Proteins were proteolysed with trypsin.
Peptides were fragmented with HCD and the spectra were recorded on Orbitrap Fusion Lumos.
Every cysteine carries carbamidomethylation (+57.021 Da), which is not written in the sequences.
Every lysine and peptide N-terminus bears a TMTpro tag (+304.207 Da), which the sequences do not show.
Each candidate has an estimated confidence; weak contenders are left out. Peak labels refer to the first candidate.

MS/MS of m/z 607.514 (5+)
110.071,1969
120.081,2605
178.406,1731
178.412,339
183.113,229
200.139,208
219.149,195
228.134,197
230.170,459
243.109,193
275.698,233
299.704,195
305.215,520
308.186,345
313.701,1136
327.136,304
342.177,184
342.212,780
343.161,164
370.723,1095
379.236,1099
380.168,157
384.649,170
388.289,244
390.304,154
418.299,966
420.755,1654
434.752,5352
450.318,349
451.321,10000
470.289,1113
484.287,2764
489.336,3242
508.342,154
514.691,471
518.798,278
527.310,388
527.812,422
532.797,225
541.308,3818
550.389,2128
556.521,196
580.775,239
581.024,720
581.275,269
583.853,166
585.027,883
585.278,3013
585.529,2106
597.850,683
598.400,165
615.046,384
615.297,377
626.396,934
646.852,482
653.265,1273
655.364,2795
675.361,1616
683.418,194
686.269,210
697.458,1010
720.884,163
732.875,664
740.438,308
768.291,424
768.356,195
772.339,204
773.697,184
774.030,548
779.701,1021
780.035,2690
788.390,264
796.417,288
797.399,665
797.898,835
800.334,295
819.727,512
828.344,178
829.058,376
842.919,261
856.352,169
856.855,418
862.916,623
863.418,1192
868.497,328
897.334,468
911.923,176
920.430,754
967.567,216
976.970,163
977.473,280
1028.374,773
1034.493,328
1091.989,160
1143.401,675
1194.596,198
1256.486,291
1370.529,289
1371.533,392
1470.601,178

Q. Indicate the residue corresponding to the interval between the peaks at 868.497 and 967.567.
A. The spacing of 99.070 matches valine (V), whose residue mass is 99.068.

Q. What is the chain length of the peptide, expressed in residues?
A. 21 residues.

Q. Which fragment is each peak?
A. [(451.321, "y1 +K"), (550.389, "y2 +V"), (275.698, "y2 2+"), (697.458, "y3 +F"), (675.361, "y8 2+"), (732.875, "y9 2+ +D"), (797.399, "y10 2+ +E"), (862.916, "y11 2+ +M"), (920.430, "y12 2+ +D"), (976.970, "y13 2+ +L"), (418.299, "b1 +L"), (489.336, "b2 +A"), (626.396, "b3 +H"), (313.701, "b3 2+"), (683.418, "b4 +G"), (342.212, "b4 2+"), (740.438, "b5 +G"), (370.723, "b5 2+"), (868.497, "b6 +Q"), (434.752, "b6 2+"), (967.567, "b7 +V"), (484.287, "b7 2+"), (541.308, "b8 2+ +N"), (597.850, "b9 2+ +L"), (655.364, "b10 2+ +D"), (720.884, "b11 2+ +M"), (842.919, "b13 2+ +ED"), (779.701, "b18 3+"), (788.390, "y10-H2O 2+"), (911.923, "y12-NH3 2+"), (532.797, "b8-NH3 2+"), (646.852, "b10-NH3 2+"), (390.304, "a1"), (598.400, "a3"), (200.139, "int(QV-CO)"), (228.134, "int(QV)"), (243.109, "int(GGQ)"), (342.177, "int(QVN)"), (343.161, "int(NLD)"), (380.168, "int(HGGQ)"), (110.071, "Imm-H"), (120.081, "Imm-F"), (305.215, "whole tag"), (780.035, "b18 3+ isotope"), (797.898, "y10 2+ isotope"), (863.418, "y11 2+ isotope"), (977.473, "y13 2+ isotope")]

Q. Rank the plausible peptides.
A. LAHGGQVNLDMEDHRDEDFVK
P(correct): 99%

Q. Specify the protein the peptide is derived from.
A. NSFL1 cofactor p47 (NSFL1C, Q9UNZ2), residues 225 to 245.

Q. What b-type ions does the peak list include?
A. b1, b2, b3, b4, b5, b6, b7, b8, b9, b10, b11, b13 and b18.

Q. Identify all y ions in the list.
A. y1, y2, y3, y8, y9, y10, y11, y12 and y13.